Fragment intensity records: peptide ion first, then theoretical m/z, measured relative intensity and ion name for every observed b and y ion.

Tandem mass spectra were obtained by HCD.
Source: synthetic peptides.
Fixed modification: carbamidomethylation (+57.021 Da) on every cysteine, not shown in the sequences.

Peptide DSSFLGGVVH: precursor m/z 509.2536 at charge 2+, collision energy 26
[156.08, 39.4] = y1
[203.07, 13.9] = b2
[255.15, 15.3] = y2
[290.10, 9.3] = b3
[291.17, 3.1] = y6²⁺
[354.21, 2.7] = y3
[364.71, 4.2] = y7²⁺
[408.22, 4.8] = y8²⁺
[411.24, 11.6] = y4
[437.17, 13.1] = b4
[451.74, 0.9] = y9²⁺
[468.26, 100.0] = y5
[550.25, 9.8] = b5
[581.34, 73.1] = y6
[607.27, 1.2] = b6
[728.41, 30.0] = y7
[815.44, 27.8] = y8
[862.43, 2.2] = b9
[902.47, 2.4] = y9

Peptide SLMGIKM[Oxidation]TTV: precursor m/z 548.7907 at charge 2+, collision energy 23
[118.09, 30.3] = y1
[201.12, 78.5] = b2
[219.13, 22.8] = y2
[332.16, 15.7] = b3
[389.19, 11.6] = b4
[439.73, 18.3] = b8²⁺
[448.73, 91.5] = y8²⁺
[490.25, 24.5] = b9²⁺
[502.27, 18.0] = b5
[595.31, 43.7] = y5
[708.40, 11.0] = y6
[765.42, 100.0] = y7
[878.45, 32.7] = b8
[896.46, 99.5] = y8
[979.50, 31.5] = b9

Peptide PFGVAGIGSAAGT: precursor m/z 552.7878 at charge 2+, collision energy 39
[120.07, 78.3] = y1
[177.09, 52.0] = y2
[245.13, 47.0] = b2
[302.15, 100.0] = b3
[401.22, 44.9] = b4
[472.26, 16.5] = b5
[529.28, 75.6] = b6
[642.36, 11.6] = b7
[699.38, 8.7] = b8
[786.41, 7.6] = b9

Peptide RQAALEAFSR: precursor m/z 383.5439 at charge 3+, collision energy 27
[175.12, 16.8] = y1
[178.61, 2.8] = b3²⁺
[205.11, 5.9] = y3²⁺
[214.12, 7.0] = b4²⁺
[240.63, 2.7] = y4²⁺
[262.15, 28.5] = y2
[285.17, 9.4] = b2
[335.19, 0.6] = b6²⁺
[356.20, 33.9] = b3
[361.70, 0.6] = y6²⁺
[409.22, 45.2] = y3
[427.24, 100.0] = b4
[480.26, 77.1] = y4
[540.33, 58.4] = b5
[609.30, 51.0] = y5
[669.37, 28.6] = b6
[722.38, 8.9] = y6
[740.40, 4.6] = b7